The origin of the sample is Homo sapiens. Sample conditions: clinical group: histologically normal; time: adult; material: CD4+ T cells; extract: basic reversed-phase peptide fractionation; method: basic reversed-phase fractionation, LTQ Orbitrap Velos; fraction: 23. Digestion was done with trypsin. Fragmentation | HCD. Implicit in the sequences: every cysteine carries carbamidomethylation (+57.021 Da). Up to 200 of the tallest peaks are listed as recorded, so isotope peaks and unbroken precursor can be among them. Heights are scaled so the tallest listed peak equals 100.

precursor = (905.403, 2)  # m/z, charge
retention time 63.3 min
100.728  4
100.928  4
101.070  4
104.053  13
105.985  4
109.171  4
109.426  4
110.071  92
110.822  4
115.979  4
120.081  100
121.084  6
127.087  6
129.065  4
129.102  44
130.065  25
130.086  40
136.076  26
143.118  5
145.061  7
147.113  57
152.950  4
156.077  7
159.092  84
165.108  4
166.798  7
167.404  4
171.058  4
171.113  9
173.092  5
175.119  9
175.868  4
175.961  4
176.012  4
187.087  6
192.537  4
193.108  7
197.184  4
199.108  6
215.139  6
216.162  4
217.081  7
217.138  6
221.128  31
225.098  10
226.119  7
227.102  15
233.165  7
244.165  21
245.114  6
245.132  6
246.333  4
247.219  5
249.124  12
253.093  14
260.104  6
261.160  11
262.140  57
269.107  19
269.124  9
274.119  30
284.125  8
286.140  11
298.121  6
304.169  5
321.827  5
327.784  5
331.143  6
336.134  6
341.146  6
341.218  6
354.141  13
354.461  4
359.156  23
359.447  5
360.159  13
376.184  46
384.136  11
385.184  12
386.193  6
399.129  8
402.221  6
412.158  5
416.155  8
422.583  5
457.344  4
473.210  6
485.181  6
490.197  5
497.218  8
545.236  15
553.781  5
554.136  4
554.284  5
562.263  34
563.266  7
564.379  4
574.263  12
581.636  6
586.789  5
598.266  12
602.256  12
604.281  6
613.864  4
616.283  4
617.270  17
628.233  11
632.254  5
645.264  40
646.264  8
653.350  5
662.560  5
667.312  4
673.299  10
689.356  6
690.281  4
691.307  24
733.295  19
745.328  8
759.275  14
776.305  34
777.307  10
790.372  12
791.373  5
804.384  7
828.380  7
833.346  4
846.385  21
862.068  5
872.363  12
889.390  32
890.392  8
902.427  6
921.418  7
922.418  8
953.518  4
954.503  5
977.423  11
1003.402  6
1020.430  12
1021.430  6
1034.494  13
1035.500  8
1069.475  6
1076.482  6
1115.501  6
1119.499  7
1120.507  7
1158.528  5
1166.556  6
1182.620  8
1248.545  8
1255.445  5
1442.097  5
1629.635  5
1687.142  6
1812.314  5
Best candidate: [Carbamyl]-TFTDHMLMVEWNDK
Confidence: 99%
Chemical formula: C79H116N20O25S2 | Matched intensity: 61% | Protein match: Branched-chain-amino-acid aminotransferase, mitochondrial (BCAT2, O15382) | Protein positions: 60-73 | Residues the ladder does not order: F2-H5
Explained peaks: [(120.08, "immonium F"), (110.07, "immonium H"), (159.09, "immonium W"), (147.11, "y1"), (262.14, "y2"), (376.18, "y3"), (129.10, "y1-H2O"), (645.26, "b5"), (130.09, "y1-NH3"), (562.26, "y4"), (776.31, "b6"), (889.39, "b7"), (221.13, "int(FT-CO)"), (274.12, "b2-H2O"), (691.31, "y5"), (359.16, "y3-NH3"), (269.11, "int(HM)"), (617.27, "a5"), (545.24, "y4-NH3"), (253.09, "int(DH)"), (104.05, "immonium M"), (1034.49, "y8"), (354.14, "int(TDH)"), (360.16, "int(MVE)"), (790.37, "y6"), (1020.43, "b8"), (574.26, "y9-H2O 2+"), (249.12, "int(FT)"), (384.14, "int(DHM)"), (673.30, "y5-H2O"), (777.31, "b6 isotope"), (225.10, "int(DH-CO)"), (497.22, "int(DHML)"), (646.26, "b5 isotope"), (1035.50, "y8 isotope"), (416.16, "int(WND)"), (890.39, "b7 isotope"), (1248.55, "b10"), (922.42, "y7 isotope"), (921.42, "y7"), (217.08, "int(TD)"), (145.06, "b1"), (563.27, "y4 isotope"), (1119.50, "b9"), (1120.51, "b9 isotope"), (485.18, "int(TDHM)"), (217.14, "int(ML-CO)"), (245.13, "int(ML)"), (1021.43, "b8 isotope"), (121.08, "immonium F isotope"), (336.13, "int(TDH-H2O)"), (245.11, "y2-NH3"), (791.37, "y6 isotope"), (490.20, "b4-H2O")]